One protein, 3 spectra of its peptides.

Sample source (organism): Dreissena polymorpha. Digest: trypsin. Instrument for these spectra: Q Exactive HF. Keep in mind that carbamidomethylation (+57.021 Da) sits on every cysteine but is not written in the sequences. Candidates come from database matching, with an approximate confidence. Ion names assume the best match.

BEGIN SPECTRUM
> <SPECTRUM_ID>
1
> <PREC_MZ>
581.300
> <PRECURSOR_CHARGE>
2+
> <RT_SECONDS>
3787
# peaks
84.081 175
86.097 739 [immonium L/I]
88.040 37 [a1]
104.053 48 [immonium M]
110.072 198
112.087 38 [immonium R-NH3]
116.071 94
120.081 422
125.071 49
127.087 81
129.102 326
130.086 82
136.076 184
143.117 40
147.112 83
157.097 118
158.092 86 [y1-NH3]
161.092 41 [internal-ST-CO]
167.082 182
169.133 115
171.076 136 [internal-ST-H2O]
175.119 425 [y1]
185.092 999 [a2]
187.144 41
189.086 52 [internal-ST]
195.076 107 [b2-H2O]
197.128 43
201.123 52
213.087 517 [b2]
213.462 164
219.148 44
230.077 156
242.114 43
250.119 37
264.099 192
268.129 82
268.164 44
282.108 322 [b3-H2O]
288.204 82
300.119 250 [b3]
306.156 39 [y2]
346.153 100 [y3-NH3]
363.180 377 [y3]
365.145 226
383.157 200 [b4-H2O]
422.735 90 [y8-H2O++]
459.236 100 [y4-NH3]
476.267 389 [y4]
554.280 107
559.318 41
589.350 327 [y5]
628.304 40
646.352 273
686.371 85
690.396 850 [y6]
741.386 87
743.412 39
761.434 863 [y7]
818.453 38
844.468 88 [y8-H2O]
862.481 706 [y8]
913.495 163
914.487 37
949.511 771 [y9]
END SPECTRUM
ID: DPSTATLLGMR
Estimated confidence: 99%
Next best: none found

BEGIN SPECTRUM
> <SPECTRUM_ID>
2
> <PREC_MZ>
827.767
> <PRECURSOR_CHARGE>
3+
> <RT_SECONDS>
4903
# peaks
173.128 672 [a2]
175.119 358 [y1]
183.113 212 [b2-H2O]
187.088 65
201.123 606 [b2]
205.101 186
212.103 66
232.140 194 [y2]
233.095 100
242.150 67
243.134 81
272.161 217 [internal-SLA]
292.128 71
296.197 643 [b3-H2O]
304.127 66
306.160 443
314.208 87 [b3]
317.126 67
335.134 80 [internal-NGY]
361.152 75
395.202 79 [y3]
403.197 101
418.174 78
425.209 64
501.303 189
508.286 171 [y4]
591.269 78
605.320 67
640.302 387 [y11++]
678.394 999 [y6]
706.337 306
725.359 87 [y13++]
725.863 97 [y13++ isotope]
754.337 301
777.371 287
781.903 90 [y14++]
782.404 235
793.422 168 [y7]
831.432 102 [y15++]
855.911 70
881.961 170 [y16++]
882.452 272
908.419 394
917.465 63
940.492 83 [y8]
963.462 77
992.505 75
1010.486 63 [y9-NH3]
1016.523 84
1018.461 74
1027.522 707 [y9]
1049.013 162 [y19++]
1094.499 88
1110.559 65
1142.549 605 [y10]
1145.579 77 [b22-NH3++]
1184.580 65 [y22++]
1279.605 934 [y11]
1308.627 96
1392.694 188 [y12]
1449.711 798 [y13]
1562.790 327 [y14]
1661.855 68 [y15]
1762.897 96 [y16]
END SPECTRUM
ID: LSLANGYTVLGIHDSFDGLLYGR
Estimated confidence: 99%
Next best: none found

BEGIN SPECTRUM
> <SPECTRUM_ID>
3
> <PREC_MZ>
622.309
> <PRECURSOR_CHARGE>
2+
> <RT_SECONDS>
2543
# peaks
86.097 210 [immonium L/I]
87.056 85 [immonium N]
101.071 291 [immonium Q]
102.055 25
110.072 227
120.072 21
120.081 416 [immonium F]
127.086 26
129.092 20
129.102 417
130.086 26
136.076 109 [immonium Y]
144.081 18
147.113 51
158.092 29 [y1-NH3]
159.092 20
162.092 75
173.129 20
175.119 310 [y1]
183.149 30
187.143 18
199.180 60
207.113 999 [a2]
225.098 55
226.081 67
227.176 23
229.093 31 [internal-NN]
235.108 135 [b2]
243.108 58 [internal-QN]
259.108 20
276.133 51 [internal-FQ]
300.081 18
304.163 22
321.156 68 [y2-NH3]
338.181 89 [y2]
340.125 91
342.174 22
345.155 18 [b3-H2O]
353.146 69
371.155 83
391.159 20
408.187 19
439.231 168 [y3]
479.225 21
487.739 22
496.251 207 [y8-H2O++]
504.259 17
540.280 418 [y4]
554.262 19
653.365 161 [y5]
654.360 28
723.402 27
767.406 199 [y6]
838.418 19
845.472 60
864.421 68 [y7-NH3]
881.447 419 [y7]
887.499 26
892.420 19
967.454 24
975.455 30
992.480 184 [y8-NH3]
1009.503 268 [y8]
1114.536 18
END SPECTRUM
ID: SFQNNLTTYR
Estimated confidence: 99%
Next best: none found

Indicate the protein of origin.
ATP-dependent 6-phosphofructokinase (DPMN_022614, A0A9D4NMT4).

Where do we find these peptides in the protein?
SFQNNLTTYR (393-402), LSLANGYTVLGIHDSFDGLLYGR (443-465), DPSTATLLGMR (740-750).

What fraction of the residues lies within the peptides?
In residues: 44 of 813, or 5%.